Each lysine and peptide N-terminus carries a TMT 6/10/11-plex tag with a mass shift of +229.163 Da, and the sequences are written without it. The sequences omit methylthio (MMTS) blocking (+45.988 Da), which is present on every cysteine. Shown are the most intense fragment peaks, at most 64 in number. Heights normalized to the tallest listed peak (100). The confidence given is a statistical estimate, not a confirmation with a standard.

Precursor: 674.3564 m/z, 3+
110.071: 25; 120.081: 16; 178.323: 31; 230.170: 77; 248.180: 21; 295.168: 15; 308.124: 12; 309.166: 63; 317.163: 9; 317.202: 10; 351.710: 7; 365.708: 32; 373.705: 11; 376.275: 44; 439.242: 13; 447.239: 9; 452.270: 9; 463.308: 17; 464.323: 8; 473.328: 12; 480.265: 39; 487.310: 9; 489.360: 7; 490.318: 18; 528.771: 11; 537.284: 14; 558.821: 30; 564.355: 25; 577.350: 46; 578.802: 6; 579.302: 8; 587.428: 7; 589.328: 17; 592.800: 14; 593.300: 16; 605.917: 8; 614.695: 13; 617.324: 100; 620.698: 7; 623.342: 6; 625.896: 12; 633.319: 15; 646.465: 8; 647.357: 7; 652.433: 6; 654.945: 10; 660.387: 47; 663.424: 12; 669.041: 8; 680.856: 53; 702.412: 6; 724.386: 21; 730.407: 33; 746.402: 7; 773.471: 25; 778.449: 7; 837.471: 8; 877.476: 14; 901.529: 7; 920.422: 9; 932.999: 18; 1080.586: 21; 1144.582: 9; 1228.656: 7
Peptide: none found

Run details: Organism: Mus musculus. The sample: strain: C57BL/6J; material: quadriceps muscle; extract: TiO2 phosphopeptide enrichment (acetyl-lysine flow-through); sex: female; mixed groups: young, aged, aged + Corylin, pooled reference. The digestion used trypsin. MS used: Orbitrap Fusion Lumos.